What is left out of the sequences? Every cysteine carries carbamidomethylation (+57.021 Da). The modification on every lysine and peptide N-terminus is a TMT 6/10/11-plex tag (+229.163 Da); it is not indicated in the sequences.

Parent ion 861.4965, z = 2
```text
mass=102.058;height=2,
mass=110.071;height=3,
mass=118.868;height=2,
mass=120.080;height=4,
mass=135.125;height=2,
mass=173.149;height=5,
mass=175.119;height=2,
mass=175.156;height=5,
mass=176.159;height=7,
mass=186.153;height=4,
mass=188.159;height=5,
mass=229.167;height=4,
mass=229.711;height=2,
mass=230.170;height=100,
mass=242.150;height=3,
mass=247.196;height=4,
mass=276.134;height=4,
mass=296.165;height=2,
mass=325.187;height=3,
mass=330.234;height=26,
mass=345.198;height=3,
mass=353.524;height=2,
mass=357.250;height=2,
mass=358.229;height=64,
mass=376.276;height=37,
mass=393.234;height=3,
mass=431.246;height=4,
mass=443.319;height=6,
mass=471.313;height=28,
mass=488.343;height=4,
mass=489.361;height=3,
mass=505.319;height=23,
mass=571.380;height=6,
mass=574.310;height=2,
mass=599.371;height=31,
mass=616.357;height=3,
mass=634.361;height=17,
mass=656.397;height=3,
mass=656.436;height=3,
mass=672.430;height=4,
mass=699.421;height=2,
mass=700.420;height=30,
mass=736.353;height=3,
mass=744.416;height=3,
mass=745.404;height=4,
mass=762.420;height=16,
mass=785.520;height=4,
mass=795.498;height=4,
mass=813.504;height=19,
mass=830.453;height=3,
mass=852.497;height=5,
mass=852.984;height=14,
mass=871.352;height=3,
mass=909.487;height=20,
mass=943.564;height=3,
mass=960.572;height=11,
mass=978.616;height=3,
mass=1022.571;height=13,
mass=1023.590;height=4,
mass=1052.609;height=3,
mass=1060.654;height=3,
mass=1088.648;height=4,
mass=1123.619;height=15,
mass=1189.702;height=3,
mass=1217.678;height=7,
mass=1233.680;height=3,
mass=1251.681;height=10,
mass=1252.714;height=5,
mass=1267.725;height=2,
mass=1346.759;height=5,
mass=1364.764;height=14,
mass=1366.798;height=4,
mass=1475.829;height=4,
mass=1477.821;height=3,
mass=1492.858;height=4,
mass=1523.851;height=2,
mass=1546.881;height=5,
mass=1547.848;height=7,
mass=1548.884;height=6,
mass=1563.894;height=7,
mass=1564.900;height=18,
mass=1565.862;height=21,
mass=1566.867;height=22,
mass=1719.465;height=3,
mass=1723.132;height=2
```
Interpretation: QLQTLFQEEK
Assignment confidence: very strong, 99%
Mods: only the fixed ones
Formula: C72[13C]8H130N16[15N]2O23
Matched intensity: 69%
Backbone bonds with an ion: 9 of 9
Measured neutral mass: 1720.978 Da
Peak labels:
- 120.08: F immonium
- 230.17: intact tag
- 242.15: int(LQ)
- 276.13: int(FQ)
- 330.23: a1
- 358.23: b1
- 376.28: y1
- 443.32: a2
- 471.31: b2
- 505.32: y2
- 571.38: a3
- 599.37: b3
- 616.36: y3-18
- 634.36: y3
- 700.42: b4
- 744.42: y4-18
- 762.42: y4
- 795.50: b5-18
- 813.50: b5
- 852.50: parent-18^2+
- 852.98: parent-17^2+
- 909.49: y5
- 960.57: b6
- 1022.57: y6
- 1123.62: y7
- 1217.68: b8
- 1233.68: y8-18
- 1251.68: y8
- 1346.76: y9-18
- 1364.76: y9

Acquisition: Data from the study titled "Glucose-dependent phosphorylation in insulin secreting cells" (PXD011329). Derived from Rattus norvegicus. The sample: strain: INS-1E; material: cell lysate; medium: Krebs-Ringer bicarbonate HEPES buffer; multiplexed conditions: high glucose 16.7 mM and low glucose 2.5 mM at 5, 30 and 60 min. The protease here was trypsin. Data acquired on LTQ Orbitrap Elite.